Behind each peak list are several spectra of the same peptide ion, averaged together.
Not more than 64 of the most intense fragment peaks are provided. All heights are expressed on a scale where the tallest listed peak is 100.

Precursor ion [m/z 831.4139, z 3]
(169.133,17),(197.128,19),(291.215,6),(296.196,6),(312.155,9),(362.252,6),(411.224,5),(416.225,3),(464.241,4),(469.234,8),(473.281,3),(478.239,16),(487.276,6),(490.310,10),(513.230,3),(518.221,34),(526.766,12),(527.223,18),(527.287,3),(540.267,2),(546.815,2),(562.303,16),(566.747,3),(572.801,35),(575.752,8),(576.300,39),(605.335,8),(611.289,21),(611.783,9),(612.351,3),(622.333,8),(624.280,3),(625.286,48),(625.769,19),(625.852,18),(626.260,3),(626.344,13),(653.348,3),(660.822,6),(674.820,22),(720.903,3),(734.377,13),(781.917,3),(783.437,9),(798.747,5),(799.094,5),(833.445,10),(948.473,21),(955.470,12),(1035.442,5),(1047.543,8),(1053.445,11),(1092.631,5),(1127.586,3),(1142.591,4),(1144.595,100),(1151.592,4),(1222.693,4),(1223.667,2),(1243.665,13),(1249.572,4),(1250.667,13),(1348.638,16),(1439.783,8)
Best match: [iTRAQ4plex]-GREPSS[Phospho]SQPVVPVDVEDQAK[iTRAQ4plex]
Certainty: 50%
Not ruled out: [iTRAQ4plex]-GREPS[Phospho]SSQPVVPVDVEDQAK[iTRAQ4plex] (30%); [iTRAQ4plex]-GREPSSS[Phospho]QPVVPVDVEDQAK[iTRAQ4plex] (15%)
The site of the modification is ambiguous.
Protein's organism: Mus musculus
Explained peaks (top candidate):
- 291.215: y1
- 362.252: y2
- 490.310: y3
- 605.335: y4
- 734.377: y5
- 833.445: y6
- 948.473: y7
- 1047.543: y8
- 1144.595: y9
- 572.801: y9^2
- 1243.665: y10
- 622.333: y10^2
- 1439.783: y12
- 487.276: b3
- 1053.445: b8
- 527.223: b8^2
- 575.752: b9^2
- 1249.572: b10
- 625.286: b10^2
- 1348.638: b11
- 674.820: b11^2
- 473.281: y3-NH3
- 653.348: b5-H2O
- 955.470: b8-H3PO4
- 1035.442: b8-H2O
- 478.239: b8-H3PO4^2
- 518.221: b8-H2O^2
- 526.766: b9-H3PO4^2
- 566.747: b9-H2O^2
- 1151.592: b10-H3PO4
- 576.300: b10-H3PO4^2
- 1250.667: b11-H3PO4
- 798.747: p-H3PO4^3
- 169.133: internal-PV-CO
- 197.128: internal-PV
- 296.196: internal-PVV
- 312.155: internal-PVD
- 411.224: internal-VPVD
- 540.267: internal-PVDVE
- 799.094: p-H3PO4^3 13C

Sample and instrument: Sample origin: Mus musculus. The fragmentation method was HCD.